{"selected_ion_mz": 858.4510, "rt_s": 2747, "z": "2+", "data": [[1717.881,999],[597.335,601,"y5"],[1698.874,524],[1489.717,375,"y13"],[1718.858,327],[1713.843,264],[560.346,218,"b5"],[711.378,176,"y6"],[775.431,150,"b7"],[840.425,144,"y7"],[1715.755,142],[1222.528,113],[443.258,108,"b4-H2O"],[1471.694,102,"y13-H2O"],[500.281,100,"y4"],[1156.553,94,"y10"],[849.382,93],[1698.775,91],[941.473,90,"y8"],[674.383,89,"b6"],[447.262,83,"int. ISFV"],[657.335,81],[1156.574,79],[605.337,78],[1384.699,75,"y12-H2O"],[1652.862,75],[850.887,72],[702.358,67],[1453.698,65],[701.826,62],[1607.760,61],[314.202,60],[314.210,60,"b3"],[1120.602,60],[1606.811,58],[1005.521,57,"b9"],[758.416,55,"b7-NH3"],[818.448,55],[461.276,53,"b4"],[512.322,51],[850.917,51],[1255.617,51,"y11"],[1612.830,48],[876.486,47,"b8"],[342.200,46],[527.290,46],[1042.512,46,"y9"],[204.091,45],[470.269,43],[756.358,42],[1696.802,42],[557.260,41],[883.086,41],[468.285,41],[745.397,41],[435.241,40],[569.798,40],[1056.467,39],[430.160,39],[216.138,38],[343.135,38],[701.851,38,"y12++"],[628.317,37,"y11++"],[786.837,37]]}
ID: IISFVNTTENPPVER
Match confidence: 99%
Next best: -
Modified residues: none; Theoretical neutral mass: 1714.8890 Da; Matched intensity: 40%; Bond coverage: 10 of 14; Measured neutral mass: 1714.887 Da

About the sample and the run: Protein cleavage by trypsin. Acquisition was done on timsTOF Pro.